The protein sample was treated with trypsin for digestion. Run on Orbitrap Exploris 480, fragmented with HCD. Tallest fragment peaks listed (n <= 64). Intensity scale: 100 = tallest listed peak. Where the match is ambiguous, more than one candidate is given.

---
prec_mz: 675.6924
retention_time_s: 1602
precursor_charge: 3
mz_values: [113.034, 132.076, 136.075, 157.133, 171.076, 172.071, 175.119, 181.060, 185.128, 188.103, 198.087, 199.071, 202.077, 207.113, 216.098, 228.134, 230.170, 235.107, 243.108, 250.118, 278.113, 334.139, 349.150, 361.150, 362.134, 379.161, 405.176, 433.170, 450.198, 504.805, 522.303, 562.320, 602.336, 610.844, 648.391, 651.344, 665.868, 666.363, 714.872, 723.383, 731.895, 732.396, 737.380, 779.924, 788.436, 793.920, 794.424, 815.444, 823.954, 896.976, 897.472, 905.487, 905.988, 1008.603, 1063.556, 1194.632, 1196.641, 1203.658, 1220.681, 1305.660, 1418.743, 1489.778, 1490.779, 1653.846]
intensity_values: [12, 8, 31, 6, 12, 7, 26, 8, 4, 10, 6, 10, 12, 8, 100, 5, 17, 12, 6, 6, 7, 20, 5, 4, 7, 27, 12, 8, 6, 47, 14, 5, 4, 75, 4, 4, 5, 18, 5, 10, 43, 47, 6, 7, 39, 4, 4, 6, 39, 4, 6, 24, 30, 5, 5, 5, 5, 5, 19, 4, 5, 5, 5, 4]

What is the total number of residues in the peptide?
The peptide has 15 residues.

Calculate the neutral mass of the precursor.
2024.055 Da, obtained as 3 × (m/z − 1.00728).

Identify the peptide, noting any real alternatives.
TNYALNQPDK[+229.1629]ESFIR
Conf.: 99%
Lower-ranked matches: none close

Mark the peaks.
136.075 (Imm-Y); 157.133 (int(AL-CO)); 175.119 (y1); 185.128 (int(AL)); 188.103 (a2); 198.087 (b2-H2O); 199.071 (b2-NH3); 207.113 (int(YA-CO)); 216.098 (b2); 228.134 (int(LN)); 230.170 (intact tag); 235.107 (int(YA)); 243.108 (int(NQ)); 250.118 (int(NY-CO)); 278.113 (int(NY)); 349.150 (int(NYA)); 361.150 (b3-H2O); 362.134 (b3-NH3); 379.161 (b3); 433.170 (b4-NH3); 450.198 (b4); 504.805 (y6++); 522.303 (y4); 562.320 (y7++); 602.336 (y8-NH3++); 610.844 (y8++); 651.344 (y5); 665.868 (y9-H2O++); 666.363 (y9-NH3++); 723.383 (y10-NH3++); 731.895 (y10++); 732.396 (y10++ iso1); 779.924 (y11-NH3++); 788.436 (y11++); 815.444 (y12-NH3++); 823.954 (y12++); 896.976 (y13-NH3++); 897.472 (y13-NH3++ iso1); 905.487 (y13++); 905.988 (y13++ iso1); 1008.603 (y6); 1203.658 (y8-NH3); 1220.681 (y8)

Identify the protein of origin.
MBL fold metallo-hydrolase (AOB46_04970, A0A0N0ZW02, Chryseobacterium indologenes), residues 206 to 220 (shared; other genes: 5).

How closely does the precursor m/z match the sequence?
By calculation the m/z is 675.6916, which means an error of +1.2 ppm.

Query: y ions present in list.
y1, y4, y5, y6, y7, y8, y10, y11, y12 and y13.